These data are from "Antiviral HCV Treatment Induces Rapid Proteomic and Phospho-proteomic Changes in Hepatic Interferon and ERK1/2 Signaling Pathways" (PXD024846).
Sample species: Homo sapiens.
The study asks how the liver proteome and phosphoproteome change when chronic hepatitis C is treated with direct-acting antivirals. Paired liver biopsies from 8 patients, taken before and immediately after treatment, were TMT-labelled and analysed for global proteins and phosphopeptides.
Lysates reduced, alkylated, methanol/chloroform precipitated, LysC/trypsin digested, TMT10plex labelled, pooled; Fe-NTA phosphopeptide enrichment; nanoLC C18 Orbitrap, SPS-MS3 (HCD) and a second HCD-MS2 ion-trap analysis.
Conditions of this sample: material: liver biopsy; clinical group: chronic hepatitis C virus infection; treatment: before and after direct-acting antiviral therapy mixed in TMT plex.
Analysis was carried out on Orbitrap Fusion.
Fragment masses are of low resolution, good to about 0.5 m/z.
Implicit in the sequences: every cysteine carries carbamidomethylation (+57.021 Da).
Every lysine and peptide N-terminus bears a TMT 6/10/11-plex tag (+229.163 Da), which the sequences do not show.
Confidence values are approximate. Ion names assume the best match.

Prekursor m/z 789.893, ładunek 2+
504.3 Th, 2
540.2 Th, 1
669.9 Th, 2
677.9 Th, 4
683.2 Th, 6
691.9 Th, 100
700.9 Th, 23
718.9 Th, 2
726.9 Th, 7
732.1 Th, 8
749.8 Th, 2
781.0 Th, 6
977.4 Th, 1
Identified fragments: no ion series assigned
What it could be: not identified
Neutral mass: 1577.771 Da